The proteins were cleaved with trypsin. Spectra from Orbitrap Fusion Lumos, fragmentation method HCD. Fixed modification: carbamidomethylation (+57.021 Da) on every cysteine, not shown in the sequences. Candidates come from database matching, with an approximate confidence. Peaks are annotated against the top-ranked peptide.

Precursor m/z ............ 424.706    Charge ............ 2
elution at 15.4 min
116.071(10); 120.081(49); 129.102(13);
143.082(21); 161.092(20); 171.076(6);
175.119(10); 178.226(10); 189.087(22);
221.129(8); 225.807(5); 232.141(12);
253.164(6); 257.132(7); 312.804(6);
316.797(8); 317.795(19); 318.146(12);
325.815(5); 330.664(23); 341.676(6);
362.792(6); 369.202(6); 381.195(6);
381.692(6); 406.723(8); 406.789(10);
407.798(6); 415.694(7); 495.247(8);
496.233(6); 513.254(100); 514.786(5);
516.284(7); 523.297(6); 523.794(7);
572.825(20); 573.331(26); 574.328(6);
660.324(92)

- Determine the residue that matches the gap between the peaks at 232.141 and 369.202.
  The gap comes to 137.061. The residue that fits is histidine (H), residue mass 137.059.

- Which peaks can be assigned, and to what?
  175.119 (y1), 232.141 (y2), 369.202 (y3), 513.254 (y5), 257.132 (y5^2), 660.324 (y6), 330.664 (y6^2), 381.195 (y7^2), 189.087 (b2), 495.247 (y5-H2O), 496.233 (y5-NH3), 171.076 (b2-H2O), 318.146 (b3-H2O), 161.092 (a2), 415.694 (precursor-H2O^2), 120.081 (immonium F)

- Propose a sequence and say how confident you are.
    STFSGHGR [0.99]

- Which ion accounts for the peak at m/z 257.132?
  Peak at m/z 257.132, assigned y5^2: the last 5 residues (SGHGR), charge 2+.

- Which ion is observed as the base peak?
  Ion: y5. m/z: 513.254. Corresponds to the last 5 residues (SGHGR), charge 1+.